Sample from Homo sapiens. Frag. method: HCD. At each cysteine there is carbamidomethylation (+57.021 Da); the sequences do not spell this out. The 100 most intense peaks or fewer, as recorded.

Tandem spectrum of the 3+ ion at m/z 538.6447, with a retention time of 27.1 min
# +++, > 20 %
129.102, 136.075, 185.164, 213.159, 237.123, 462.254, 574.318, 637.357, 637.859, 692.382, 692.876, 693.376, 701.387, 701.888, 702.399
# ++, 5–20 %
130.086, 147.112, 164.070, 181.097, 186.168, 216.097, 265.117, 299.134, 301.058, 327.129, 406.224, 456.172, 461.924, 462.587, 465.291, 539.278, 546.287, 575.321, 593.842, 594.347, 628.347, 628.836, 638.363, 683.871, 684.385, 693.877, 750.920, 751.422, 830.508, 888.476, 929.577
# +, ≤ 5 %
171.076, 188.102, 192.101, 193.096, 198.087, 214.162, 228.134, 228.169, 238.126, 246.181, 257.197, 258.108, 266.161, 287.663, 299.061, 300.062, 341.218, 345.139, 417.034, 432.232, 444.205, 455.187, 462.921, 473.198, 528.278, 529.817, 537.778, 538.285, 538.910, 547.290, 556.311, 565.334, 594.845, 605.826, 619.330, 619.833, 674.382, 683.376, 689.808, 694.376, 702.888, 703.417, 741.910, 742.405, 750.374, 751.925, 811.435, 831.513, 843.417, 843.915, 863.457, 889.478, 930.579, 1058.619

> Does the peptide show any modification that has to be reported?
Negative.

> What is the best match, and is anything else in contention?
{"LVQSGAEVKKPGSSVK": "high"}

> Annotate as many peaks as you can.
147.112 y1, 246.181 y2, 574.318 y6, 287.663 y6²⁺, 830.508 y8, 929.577 y9, 465.291 y9²⁺, 1058.619 y10, 529.817 y10²⁺, 565.334 y11²⁺, 593.842 y12²⁺, 637.357 y13²⁺, 701.387 y14²⁺, 750.920 y15²⁺, 213.159 b2, 341.218 b3, 556.311 b6, 129.102 y1-H2O, 130.086 y1-NH3, 228.169 y2-H2O, 628.347 y13-H2O²⁺, 692.382 y14-H2O²⁺, 692.876 y14-NH3²⁺, 741.910 y15-H2O²⁺, 742.405 y15-NH3²⁺, 185.164 a2, 188.102 int(QS-CO), 198.087 int(QS-H2O), 216.097 int(QS), 228.134 int(VQ), 257.197 int(KK), 258.108 int(GAE), 345.139 int(SGAE), 186.168 a2+i, 214.162 b2+i, 575.321 y6+i, 594.347 y12²⁺+i, 594.845 y12²⁺+2i, 637.859 y13²⁺+i, 638.363 y13²⁺+2i, 693.376 y14-NH3²⁺+i, 693.877 y14-NH3²⁺+2i, 694.376 y14-NH3²⁺+3i, 701.888 y14²⁺+i, 751.422 y15²⁺+i, 751.925 y15²⁺+2i, 831.513 y8+i, 930.579 y9+i

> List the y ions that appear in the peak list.
y1, y2, y6, y8, y9, y10, y11, y12, y13, y14 and y15.

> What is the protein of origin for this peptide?
Immunoglobulin heavy variable 1-69D (IGHV1-69D, A0A0B4J2H0), residues 23 to 38; the same sequence is also encoded elsewhere (other genes: 1).

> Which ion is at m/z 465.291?
The peak at m/z 465.291 is the ion y9²⁺, which here means the last 9 residues (VKKPGSSVK), charge 2+.

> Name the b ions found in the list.
b2, b3 and b6.